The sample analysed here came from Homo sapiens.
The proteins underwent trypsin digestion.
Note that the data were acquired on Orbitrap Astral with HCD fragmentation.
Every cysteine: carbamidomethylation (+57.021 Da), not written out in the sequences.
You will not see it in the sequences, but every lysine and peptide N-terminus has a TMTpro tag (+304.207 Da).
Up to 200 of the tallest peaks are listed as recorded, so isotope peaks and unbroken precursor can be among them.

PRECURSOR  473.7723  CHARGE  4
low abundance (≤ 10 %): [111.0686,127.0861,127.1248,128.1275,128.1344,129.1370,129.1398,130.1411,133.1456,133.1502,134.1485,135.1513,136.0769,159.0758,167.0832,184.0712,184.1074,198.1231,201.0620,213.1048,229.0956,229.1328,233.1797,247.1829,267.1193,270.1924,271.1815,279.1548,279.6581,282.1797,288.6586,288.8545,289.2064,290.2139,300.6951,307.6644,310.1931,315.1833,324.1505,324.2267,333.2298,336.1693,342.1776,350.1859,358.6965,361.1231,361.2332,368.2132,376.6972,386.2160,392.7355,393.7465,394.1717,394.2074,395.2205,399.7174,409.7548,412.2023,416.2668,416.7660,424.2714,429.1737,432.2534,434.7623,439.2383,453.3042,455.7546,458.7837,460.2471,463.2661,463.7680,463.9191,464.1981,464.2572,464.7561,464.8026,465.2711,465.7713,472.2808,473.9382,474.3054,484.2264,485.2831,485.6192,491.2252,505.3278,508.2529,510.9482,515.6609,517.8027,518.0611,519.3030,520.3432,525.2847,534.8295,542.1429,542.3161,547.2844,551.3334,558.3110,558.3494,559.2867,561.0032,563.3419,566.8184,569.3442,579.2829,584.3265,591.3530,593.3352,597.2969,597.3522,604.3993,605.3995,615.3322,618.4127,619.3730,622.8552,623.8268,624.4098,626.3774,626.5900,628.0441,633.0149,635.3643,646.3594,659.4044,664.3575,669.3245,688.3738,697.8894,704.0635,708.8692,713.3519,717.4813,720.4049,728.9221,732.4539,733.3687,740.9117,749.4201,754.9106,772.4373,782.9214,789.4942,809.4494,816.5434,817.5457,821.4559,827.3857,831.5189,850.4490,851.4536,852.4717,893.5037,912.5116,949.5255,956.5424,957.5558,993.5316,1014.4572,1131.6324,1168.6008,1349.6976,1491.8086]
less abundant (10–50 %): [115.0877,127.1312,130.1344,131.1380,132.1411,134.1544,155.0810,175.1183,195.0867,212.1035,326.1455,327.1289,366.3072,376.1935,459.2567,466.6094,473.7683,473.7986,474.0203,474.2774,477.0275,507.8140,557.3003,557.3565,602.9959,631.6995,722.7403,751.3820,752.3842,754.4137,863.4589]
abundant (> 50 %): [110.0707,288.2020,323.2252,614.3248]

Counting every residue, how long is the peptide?
Residues: 15.

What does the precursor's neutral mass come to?
The m/z less the proton mass (1.00728), all multiplied by 4, is 1891.060 Da.

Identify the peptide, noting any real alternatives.
- PNNLSLVVHGPGDLR: secure

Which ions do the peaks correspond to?
y1 at 175.1183, y2 at 288.2020, y4 at 460.2471, y5 at 557.3003, y5 2+ at 279.1548, y6 at 614.3248, y6 2+ at 307.6644, y7 at 751.3820, y7 2+ at 376.1935, y8 at 850.4490, y9 at 949.5255, y2-H2O at 270.1924, y6-NH3 at 597.2969, y7-H2O at 733.3687, y11-H2O at 1131.6324, y12-H2O 2+ at 622.8552, p 4+ at 473.7683, internal GPG at 212.1035, internal GPGD at 327.1289, internal NNL at 342.1776, imm. H at 110.0707, reporter ion at 127.1248, reporter ion at 127.1312, reporter ion at 128.1275, reporter ion at 128.1344, reporter ion at 129.1370, reporter ion at 129.1398, reporter ion at 130.1344, reporter ion at 130.1411, reporter ion at 131.1380, reporter ion at 132.1411, reporter ion at 133.1456, reporter ion at 133.1502, reporter ion at 134.1485, reporter ion at 134.1544, reporter ion at 135.1513, internal GPG isotope at 213.1048, y2 isotope at 289.2064, y7 2+ isotope at 376.6972, p 4+ isotope at 474.0203, y6 isotope at 615.3322, y7 isotope at 752.3842, y8 isotope at 851.4536

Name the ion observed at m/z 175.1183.
Ion y1 is the peak at m/z 175.1183: the last residue (R), charge 1+.

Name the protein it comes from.
Sorbitol dehydrogenase (SORD, Q00796), residues 7 to 21.

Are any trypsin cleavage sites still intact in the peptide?
It has none.

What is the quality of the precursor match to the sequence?
The error is 0.0 ppm relative to the theoretical m/z of 473.7723.